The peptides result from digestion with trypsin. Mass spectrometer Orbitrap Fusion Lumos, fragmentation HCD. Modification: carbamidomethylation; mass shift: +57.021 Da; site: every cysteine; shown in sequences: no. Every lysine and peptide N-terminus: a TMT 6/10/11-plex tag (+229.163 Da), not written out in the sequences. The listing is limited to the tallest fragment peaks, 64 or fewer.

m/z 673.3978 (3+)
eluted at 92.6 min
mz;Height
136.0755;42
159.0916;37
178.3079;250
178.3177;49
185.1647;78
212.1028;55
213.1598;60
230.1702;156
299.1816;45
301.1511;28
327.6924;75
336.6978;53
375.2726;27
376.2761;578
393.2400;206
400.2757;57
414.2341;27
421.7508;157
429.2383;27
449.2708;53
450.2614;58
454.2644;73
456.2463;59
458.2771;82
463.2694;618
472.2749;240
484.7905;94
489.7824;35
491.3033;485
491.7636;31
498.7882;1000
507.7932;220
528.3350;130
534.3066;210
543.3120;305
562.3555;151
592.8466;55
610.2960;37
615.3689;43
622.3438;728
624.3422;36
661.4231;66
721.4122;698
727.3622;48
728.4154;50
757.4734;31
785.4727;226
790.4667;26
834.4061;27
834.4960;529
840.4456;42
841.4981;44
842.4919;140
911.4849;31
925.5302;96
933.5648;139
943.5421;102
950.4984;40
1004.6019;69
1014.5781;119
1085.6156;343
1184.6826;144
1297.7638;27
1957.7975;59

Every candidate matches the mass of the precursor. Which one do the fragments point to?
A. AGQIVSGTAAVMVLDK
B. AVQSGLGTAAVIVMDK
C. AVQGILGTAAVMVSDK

The answer is B. Matched fragment ions of the b and y series: 11 for A, 17 for B and 6 for C.

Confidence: 0.99
Fragment matches:
* 185.16 = internal VI-CO
* 213.16 = internal VI
* 230.17 = tag ion
* 301.15 = internal GTAA
* 376.28 = y1+
* 400.28 = b2+
* 458.28 = y6-H2O++
* 491.30 = y2+
* 528.34 = b3+
* 615.37 = b4+
* 622.34 = y3+
* 721.41 = y4+
* 757.47 = a6+
* 785.47 = b6+
* 834.50 = y5+
* 842.49 = b7+
* 925.53 = b8-H2O+
* 933.56 = y6+
* 943.54 = b8+
* 1004.60 = y7+
* 1014.58 = b9+
* 1085.62 = b10+
* 1184.68 = b11+
* 1297.76 = b12+